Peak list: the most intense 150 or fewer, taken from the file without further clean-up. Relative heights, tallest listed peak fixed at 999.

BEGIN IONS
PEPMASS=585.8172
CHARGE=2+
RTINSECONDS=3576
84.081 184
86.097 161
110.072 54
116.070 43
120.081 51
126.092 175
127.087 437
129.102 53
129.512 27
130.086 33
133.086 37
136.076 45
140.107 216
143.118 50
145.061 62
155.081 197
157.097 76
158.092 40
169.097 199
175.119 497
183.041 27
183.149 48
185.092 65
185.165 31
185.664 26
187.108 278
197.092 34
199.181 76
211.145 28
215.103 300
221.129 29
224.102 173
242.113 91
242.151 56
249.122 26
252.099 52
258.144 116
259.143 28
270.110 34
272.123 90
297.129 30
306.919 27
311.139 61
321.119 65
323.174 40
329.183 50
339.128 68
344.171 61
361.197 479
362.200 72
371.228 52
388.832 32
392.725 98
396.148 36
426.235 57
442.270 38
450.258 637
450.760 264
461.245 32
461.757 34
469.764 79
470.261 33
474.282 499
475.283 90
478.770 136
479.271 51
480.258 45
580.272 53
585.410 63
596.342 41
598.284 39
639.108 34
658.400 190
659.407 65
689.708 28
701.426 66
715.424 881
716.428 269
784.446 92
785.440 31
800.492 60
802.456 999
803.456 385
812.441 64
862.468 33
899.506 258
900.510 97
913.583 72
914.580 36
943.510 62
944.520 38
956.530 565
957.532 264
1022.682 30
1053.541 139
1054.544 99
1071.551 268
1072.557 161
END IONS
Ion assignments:
ion	m/z
y1	175.119
y2	361.197
y3	474.282
y4	658.400
y5	715.424
y6	802.456
y7	899.506
y7++	450.258
y8	956.530
y8++	478.770
y9	1071.551
b2	215.103
b3	272.123
y1-NH3	158.092
y2-NH3	344.171
y6-H2O	784.446
y6-H2O++	392.725
y8-H2O++	469.764
y9-H2O	1053.541
b2-H2O	197.092
a2	187.108
internal-GP-CO	127.087
internal-SG	145.061
internal-GP	155.081
internal-PS-CO	157.097
internal-PS	185.092
internal-GPS-H2O	224.102
internal-GPS	242.113
internal-GK(+56.03)	242.151
internal-DGP	270.110
internal-SGK(+56.03)	329.183
internal-PSGK(+56.03)	426.235
immonium L/I	86.097
y2 13C	362.200
y7++ 13C	450.760
y8-H2O++ 13C	470.261
y3 13C	475.283
y8++ 13C	479.271
y4 13C	659.407
y5 13C	716.428
y6 13C	803.456
y7 13C	900.510
y8 13C	957.532
y9-H2O 13C	1054.544
y9 13C	1072.557
Top hit: VDGPSGK(+56.03)LWR
Confidence in the match: 90%
Modifications: propionylation on K7
Elemental formula: C53H83N15O15
Error: +0.5 ppm
Intensity explained: 77%
Bond coverage: 9 of 9
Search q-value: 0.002
Residues whose order the peaks leave open: none

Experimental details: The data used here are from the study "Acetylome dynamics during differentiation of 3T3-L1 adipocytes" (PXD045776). Species: Mus musculus. Experimental condition: strain: 3T3-L1; material: differentiating adipocyte cells; extract: acetyl-lysine peptide immunoaffinity enrichment. Peptides were produced with trypsin as the protease. The peptides were measured on Q Exactive HF.